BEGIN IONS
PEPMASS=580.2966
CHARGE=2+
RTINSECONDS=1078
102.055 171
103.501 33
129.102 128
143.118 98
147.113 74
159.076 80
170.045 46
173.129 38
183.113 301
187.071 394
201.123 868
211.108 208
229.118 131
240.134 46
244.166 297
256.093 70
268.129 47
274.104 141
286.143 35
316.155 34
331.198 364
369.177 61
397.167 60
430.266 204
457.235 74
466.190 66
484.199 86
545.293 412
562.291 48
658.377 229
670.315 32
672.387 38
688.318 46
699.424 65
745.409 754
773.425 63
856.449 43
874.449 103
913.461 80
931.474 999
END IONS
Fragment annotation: 147.113 -> y1 +K; 244.166 -> y2 +P; 331.198 -> y3 +S; 430.266 -> y4 +V; 545.293 -> y5 +D; 658.377 -> y6 +I; 745.409 -> y7 +S; 874.449 -> y8 +E; 931.474 -> y9 +G; 229.118 -> b2 +EV; 286.143 -> b3 +G; 129.102 -> y1-H2O; 856.449 -> y8-H2O; 913.461 -> y9-H2O; 457.235 -> y9-H2O 2+; 211.108 -> b2-H2O; 268.129 -> b3-H2O; 484.199 -> b5-H2O; 102.055 -> a1; 201.123 -> a2; 159.076 -> int. GE-CO; 187.071 -> int. GE; 256.093 -> int. GES-H2O; 274.104 -> int. GES
Call: EVGESIDVSPK, probability 0.99
Modifications: none; Molecular formula: C49H82N12O20; Calculated mass: 1158.5768 Da; Intensity explained: 85%; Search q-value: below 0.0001; Protein match: Homogentisate 12-dioxygenase (Celly_0865, F0RD10); Location: 54-64; Protein's organism: Cellulophaga lytica; Observed mass: 1158.579 Da

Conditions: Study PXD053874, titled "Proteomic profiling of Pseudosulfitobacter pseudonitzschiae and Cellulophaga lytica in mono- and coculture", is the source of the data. The study's record names Cellulophaga lytica and Pseudosulfitobacter pseudonitzschiae. The digesting enzyme was trypsin. Peptides were fragmented with HCD and the spectra were recorded on Orbitrap Exploris 480.